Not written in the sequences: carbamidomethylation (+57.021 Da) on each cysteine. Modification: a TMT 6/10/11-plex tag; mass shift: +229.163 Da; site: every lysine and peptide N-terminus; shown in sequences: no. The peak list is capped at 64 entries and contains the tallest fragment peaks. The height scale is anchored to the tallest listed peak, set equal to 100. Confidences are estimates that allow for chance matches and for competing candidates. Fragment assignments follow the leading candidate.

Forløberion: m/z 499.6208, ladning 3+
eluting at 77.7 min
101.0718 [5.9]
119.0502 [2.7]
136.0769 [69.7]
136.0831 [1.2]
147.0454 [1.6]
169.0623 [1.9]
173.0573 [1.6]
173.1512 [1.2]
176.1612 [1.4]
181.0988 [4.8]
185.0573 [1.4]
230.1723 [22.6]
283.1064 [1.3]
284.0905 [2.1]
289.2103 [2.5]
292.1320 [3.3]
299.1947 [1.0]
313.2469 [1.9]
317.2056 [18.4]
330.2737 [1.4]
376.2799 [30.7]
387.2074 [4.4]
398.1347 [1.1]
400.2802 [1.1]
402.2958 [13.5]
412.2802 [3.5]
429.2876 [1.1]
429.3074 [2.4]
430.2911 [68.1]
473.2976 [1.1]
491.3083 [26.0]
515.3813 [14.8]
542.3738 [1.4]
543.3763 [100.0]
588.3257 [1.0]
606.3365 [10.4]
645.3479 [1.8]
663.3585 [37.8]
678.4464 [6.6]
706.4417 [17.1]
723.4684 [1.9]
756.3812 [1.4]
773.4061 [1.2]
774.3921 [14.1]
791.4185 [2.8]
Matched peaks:
y1: 376.2799
y2: 491.3083
y3: 606.3365
y4: 663.3585
y5: 791.4185
b1: 317.2056
b2: 430.2911
b3: 543.3763
b4: 706.4417
y2-H2O: 473.2976
y3-H2O: 588.3257
y4-H2O: 645.3479
y5-H2O: 773.4061
y5-NH3: 774.3921
y5-H2O^2: 387.2074
b2-H2O: 412.2802
a1: 289.2103
a2: 402.2958
a3: 515.3813
a4: 678.4464
GD internal: 173.0573
YQ internal: 292.1320
immonium Q: 101.0718
immonium Y: 136.0769
cleaved tag: 230.1723
Putative peptide: SLLYQGDDK
Confidence in the match: high, 99%
Precursor mass error: +7.9 ppm | Matched intensity: 93% | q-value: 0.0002 | Protein: Proline--tRNA ligase (proS, B8FR28) | Protein positions: 281-289 | Organism: Desulfitobacterium hafniense | Measured neutral mass: 1495.841 Da | Residues whose order the peaks leave open: none

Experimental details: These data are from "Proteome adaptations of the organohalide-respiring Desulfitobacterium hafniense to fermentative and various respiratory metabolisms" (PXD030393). The sample was prepared from Desulfitobacterium hafniense DCB-2. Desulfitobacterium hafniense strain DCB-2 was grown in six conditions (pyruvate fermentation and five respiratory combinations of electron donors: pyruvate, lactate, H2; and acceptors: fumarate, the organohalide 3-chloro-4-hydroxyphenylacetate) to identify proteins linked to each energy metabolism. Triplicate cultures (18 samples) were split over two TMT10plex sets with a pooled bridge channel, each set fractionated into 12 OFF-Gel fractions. Conditions of this sample: strain: DCB-2; material: cells; extract: OFF-Gel peptide fraction; fraction: 01. Proteolytic enzyme: trypsin. MS2 spectra: HCD, acquired on Orbitrap Fusion Lumos.